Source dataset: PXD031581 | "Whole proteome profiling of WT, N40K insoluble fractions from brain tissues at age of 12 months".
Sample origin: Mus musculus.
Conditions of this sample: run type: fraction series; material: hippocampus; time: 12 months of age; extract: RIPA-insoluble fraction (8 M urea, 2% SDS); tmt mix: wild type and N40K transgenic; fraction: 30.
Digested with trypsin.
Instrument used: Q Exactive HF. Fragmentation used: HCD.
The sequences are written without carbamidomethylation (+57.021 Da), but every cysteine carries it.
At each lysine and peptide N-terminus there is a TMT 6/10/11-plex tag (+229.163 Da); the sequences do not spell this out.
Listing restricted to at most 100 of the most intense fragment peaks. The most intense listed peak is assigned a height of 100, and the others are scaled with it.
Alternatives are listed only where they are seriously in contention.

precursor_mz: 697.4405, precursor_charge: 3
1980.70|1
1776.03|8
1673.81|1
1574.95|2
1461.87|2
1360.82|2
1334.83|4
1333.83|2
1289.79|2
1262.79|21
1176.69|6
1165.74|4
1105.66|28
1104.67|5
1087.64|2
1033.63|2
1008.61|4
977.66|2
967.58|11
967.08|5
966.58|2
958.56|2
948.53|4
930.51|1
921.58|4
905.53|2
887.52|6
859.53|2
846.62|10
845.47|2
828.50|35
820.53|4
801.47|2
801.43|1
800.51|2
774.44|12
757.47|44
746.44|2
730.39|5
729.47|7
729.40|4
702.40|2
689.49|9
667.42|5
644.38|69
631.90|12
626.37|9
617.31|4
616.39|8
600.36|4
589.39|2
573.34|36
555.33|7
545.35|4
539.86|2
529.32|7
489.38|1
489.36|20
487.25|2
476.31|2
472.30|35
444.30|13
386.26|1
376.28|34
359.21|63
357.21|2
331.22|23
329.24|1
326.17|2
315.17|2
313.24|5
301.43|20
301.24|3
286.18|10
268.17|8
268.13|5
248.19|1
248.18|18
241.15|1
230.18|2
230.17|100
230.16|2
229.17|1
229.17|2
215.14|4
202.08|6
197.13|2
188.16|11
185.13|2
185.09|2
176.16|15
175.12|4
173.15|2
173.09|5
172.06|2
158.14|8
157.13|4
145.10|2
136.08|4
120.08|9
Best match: EITALAPSTMKIK
ID confidence: fairly confident
Next best: none
Modifications: only the fixed ones; Molecular formula: C86[13C]12H171N18[15N]3O25S; Calculated mass: 2089.2789 Da; Mass error: +9.9 ppm; Bonds covered: 12 of 12; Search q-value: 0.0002; Residues the ladder does not order: none
Peak identities:
* 376.28 = y1
* 489.36 = y2
* 846.62 = y3
* 977.66 = y4
* 539.86 = y5^2
* 1165.74 = y6
* 1262.79 = y7
* 631.90 = y7^2
* 1333.83 = y8
* 667.42 = y8^2
* 359.21 = b1
* 472.30 = b2
* 573.34 = b3
* 644.38 = b4
* 757.47 = b5
* 828.50 = b6
* 801.47 = b11^2
* 555.33 = b3-H2O
* 626.37 = b4-H2O
* 331.22 = a1
* 444.30 = a2
* 545.35 = a3
* 616.39 = a4
* 729.47 = a5
* 800.51 = a6
* 145.10 = internal-TA-CO
* 157.13 = internal-AL-CO
* 173.09 = internal-TA
* 185.09 = internal-PS
* 185.13 = internal-AL
* 197.13 = internal-IT-H2O
* 215.14 = internal-IT
* 268.17 = internal-ITA-H2O
* 286.18 = internal-ITA
* 357.21 = internal-TALA
* 774.44 = internal-PSTMK
* 887.52 = internal-PSTMKI
* 230.17 = intact tag